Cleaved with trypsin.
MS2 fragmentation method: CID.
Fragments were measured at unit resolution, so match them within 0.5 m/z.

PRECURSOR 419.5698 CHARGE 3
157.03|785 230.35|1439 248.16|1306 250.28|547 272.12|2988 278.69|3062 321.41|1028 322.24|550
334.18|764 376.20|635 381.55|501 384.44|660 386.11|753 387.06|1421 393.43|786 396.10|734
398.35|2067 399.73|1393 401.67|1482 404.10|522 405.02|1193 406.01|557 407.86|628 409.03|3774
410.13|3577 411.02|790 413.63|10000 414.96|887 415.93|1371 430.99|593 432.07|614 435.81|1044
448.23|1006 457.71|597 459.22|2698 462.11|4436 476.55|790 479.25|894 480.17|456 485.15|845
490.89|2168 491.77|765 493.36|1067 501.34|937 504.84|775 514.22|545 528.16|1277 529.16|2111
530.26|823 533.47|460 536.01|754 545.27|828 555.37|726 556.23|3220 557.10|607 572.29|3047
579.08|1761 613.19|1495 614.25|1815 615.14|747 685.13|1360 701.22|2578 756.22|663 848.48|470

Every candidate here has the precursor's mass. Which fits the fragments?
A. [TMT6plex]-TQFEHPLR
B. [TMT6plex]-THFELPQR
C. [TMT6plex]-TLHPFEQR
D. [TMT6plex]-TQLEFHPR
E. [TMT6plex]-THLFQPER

Option D, [TMT6plex]-TQLEFHPR. Series b and y, matched ions: 3 for A, 2 for B, 3 for C, 11 for D and 2 for E.

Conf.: firm
Assigned peaks:
272.12: y2
409.03: y3
556.23: y4
278.69: y4 2+
399.73: y6 2+
459.22: b2
572.29: b3
701.22: b4
848.48: b5
493.36: b6 2+
157.03: y1-H2O
413.63: p-H2O 3+
557.10: y4 13C